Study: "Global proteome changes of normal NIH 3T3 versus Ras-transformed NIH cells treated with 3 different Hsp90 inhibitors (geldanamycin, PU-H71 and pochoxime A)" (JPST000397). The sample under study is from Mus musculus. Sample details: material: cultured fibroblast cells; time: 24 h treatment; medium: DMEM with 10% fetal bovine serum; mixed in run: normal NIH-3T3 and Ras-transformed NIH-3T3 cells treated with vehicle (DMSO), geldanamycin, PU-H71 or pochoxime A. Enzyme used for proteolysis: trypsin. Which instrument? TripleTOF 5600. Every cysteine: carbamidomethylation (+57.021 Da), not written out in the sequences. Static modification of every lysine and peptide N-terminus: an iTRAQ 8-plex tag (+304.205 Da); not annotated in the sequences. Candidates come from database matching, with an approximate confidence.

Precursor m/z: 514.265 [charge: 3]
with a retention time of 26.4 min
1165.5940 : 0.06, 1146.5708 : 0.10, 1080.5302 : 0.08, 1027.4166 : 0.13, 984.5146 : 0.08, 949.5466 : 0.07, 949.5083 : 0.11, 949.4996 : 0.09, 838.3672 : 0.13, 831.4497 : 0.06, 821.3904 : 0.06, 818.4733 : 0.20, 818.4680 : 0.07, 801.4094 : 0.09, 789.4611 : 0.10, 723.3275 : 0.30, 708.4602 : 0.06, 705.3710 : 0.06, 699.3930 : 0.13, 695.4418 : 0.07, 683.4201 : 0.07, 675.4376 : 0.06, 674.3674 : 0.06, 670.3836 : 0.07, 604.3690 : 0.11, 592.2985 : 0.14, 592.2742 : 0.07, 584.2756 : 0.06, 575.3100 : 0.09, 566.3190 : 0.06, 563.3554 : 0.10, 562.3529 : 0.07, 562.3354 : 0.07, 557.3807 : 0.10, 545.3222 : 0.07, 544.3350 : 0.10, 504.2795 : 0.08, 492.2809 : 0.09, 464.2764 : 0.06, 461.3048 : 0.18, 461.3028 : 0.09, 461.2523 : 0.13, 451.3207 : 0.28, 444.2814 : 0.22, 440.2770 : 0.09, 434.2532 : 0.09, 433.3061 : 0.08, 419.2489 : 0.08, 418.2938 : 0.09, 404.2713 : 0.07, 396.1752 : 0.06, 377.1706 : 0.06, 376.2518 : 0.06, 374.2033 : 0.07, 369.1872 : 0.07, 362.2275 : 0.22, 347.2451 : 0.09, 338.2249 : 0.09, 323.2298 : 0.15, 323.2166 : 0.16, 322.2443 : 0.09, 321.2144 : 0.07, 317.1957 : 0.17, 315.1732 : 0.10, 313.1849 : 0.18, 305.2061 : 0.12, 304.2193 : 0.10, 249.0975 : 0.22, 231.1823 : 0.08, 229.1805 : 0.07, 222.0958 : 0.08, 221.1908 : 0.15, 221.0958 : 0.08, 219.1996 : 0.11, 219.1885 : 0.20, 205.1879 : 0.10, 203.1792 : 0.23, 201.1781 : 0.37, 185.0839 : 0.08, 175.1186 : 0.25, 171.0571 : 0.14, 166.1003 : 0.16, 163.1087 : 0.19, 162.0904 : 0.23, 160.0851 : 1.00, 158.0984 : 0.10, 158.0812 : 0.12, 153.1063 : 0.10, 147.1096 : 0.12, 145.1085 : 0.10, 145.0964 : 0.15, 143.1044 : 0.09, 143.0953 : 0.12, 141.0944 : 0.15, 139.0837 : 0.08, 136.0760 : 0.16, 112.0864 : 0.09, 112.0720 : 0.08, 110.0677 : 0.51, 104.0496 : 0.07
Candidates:
  RIEDMMSQAR	good
Modifications: only the fixed ones | Formula: C55[13C]7H109N20[15N]O20S2 | Calculated mass: 1539.7804 Da | Matched intensity: 13% | Cleavages seen: 6 of 9 | Protein match: Huntingtin-interacting protein 1-related protein (Hip1r, Q9JKY5) | Residues: 800-809
Annotated peaks: 112.0864 -> imm. R-17 | 175.1186 -> y1 | 461.2523 -> y4 | 461.3048 -> b1 | 557.3807 -> b2-17 | 592.2985 -> y5 | 675.4376 -> a3 | 723.3275 -> y6 | 818.4680 -> b4 | 838.3672 -> y7 | 949.5083 -> b5 | 1080.5302 -> b6